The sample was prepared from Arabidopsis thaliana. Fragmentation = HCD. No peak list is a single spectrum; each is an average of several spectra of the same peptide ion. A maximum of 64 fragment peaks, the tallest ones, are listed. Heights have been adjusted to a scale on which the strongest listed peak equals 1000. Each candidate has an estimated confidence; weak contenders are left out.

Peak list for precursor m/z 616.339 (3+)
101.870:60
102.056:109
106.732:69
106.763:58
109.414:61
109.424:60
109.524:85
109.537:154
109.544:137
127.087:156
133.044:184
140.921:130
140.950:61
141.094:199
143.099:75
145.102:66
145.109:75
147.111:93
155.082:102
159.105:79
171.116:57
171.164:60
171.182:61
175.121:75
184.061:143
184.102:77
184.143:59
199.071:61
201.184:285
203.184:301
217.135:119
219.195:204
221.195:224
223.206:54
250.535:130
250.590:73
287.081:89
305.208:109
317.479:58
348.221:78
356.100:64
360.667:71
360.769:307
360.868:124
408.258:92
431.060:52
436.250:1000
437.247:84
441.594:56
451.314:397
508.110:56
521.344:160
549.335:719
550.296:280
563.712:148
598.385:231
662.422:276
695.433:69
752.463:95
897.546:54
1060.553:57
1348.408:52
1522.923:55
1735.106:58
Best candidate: (+304.21)-MLIC(+57.02)GSEGPFK(+304.21), very strong
Matched intensity: 41%; Backbone bonds with an ion: 7 of 10; Stretches of unproven order: C4-E7
Fragment annotation:
ion	m/z
b1	436.250
b2	549.335
y1	451.314
b3	662.422
y2	598.385
C(cam) immonium	133.044
a2	521.344
tag ion	305.208
E immonium	102.056
y4	752.463
a1	408.258
b1 iso1	437.247
y3(2+)	348.221
y3	695.433